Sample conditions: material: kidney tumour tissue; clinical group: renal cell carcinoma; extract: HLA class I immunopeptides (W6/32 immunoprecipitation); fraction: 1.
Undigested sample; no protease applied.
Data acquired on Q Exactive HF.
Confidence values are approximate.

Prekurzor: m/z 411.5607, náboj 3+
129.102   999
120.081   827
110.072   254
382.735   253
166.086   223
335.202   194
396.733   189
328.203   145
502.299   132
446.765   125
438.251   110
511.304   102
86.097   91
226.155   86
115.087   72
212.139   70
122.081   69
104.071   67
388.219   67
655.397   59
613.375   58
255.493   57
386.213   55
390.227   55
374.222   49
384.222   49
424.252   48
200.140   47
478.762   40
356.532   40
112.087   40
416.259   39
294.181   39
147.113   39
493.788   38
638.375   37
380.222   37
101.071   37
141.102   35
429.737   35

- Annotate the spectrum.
  166.086  y1 +F
294.181  y2 +K
386.213  b3 +RTQ
655.397  b5 +IR
328.203  b5²⁺
396.733  b6²⁺ +H
638.375  b5-NH3
388.219  b6-NH3²⁺
390.227  precursor-CH4SO³⁺
86.097  imm(L/I)
101.071  imm(Q)
110.072  imm(H)
112.087  imm(R-NH3)
120.081  imm(F)

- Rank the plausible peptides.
  RTQIRHM(ox)KF
Estimated confidence: 99%

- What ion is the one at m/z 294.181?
  The signal at m/z 294.181 corresponds to y2, namely the last 2 residues (KF), charge 1+.